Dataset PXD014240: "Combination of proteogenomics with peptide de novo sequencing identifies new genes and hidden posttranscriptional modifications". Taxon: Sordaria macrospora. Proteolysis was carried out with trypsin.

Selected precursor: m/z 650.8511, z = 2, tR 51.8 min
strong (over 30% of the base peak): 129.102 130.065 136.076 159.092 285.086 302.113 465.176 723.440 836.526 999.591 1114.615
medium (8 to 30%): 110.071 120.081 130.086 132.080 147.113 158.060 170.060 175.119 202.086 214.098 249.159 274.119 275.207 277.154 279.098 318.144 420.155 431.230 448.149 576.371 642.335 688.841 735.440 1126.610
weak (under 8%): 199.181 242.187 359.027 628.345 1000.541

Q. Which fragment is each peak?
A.
* 147.113 = y1 +K
* 275.207 = y2 +K
* 576.371 = y5 +STI
* 723.440 = y6 +F
* 836.526 = y7 +I
* 999.591 = y8 +Y
* 1114.615 = y9 +D
* 302.113 = b2 +WD
* 465.176 = b3 +Y
* 129.102 = y1-H2O
* 130.086 = y1-NH3
* 274.119 = a2
* 642.335 = precursor-NH3++
* 242.187 = internal IK
* 249.159 = internal YI-CO
* 277.154 = internal YI
* 279.098 = internal DY
* 120.081 = immonium F
* 136.076 = immonium Y
* 159.092 = immonium W

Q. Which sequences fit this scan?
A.
1. WDYIFSTIKK (0.99)

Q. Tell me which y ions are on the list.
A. y1, y2, y5, y6, y7, y8 and y9.